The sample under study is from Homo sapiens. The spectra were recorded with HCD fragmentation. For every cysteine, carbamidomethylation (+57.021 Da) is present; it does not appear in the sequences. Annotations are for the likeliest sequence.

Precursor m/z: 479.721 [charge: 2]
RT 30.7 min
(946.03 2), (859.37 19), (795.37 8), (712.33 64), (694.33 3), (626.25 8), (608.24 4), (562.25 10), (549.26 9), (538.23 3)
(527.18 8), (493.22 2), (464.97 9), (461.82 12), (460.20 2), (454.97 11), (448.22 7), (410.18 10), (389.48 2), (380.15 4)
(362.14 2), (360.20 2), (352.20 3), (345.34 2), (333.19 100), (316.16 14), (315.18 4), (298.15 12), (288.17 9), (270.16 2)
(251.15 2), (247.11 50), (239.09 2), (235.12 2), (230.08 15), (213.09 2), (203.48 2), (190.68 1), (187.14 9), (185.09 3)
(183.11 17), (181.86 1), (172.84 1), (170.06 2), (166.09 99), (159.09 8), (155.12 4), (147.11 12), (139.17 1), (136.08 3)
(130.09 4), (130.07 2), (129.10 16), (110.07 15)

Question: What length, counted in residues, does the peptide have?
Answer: Length: 7 residues.

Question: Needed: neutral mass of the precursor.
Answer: That works out to 957.427 Da: (m/z − 1.00728) × 2.

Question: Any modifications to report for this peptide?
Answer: Yes, oxidation on M2.

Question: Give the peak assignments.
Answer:
147.11 → y1
333.19 → y2
448.22 → y3
549.26 → y4
712.33 → y5
859.37 → y6
247.11 → b2
410.18 → b3
626.25 → b5
129.10 → y1-18
130.09 → y1-17
315.18 → y2-18
316.16 → y2-17
694.33 → y5-18
795.37 → y6-64
183.11 → b2-64
493.22 → b4-18
562.25 → b5-64
608.24 → b5-18
362.14 → int(YTD-18)
380.15 → int(YTD)
527.18 → int(M[Oxidation]YTD)
136.08 → imm. Y
159.09 → imm. W

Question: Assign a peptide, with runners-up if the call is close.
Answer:
#1 VM[Oxidation]YTDWK, probability 99%

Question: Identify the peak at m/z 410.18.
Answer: The ion at m/z 410.18 is b3, corresponding to the first 3 residues (VMY), charge 1+.